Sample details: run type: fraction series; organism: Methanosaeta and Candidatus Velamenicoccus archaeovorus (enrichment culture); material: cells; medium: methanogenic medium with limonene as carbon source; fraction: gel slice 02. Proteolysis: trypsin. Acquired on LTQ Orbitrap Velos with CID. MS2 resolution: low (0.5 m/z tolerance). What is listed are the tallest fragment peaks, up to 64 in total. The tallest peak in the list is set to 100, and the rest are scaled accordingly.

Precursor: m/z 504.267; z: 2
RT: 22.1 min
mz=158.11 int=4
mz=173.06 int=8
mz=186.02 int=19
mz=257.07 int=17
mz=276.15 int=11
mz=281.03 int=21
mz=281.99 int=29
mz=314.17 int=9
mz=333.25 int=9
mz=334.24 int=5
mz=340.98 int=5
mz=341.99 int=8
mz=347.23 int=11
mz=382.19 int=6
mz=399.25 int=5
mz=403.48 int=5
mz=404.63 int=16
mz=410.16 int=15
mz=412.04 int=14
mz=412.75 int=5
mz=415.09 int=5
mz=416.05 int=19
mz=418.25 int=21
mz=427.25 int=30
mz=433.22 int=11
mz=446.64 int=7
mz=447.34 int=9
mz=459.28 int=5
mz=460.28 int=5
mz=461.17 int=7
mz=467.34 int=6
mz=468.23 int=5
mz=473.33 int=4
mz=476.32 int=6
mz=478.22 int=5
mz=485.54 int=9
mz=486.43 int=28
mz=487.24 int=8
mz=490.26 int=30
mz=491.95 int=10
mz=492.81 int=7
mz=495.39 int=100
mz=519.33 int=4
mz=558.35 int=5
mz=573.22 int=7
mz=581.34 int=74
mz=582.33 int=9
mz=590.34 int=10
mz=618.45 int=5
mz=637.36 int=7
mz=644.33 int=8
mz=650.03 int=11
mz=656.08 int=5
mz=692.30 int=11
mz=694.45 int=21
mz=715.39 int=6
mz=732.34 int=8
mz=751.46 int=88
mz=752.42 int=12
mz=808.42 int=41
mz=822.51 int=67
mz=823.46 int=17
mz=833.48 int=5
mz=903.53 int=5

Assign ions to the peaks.
276.15 y2
347.23 y3
418.25 y4
581.34 y5
694.45 y6
751.46 y7
822.51 y8
412.04 y8^2
447.34 y9^2
186.02 b2
257.07 b3
314.17 b4
427.25 b5
590.34 b6
732.34 b8
833.48 b9
410.16 b5-17
573.22 b6-17
644.33 b7-17
715.39 b8-17
399.25 a5
495.39 prec-18^2
582.33 y5+i
752.42 y7+i
823.46 y8+i

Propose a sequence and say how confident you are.
NAAGLYAATR 0.99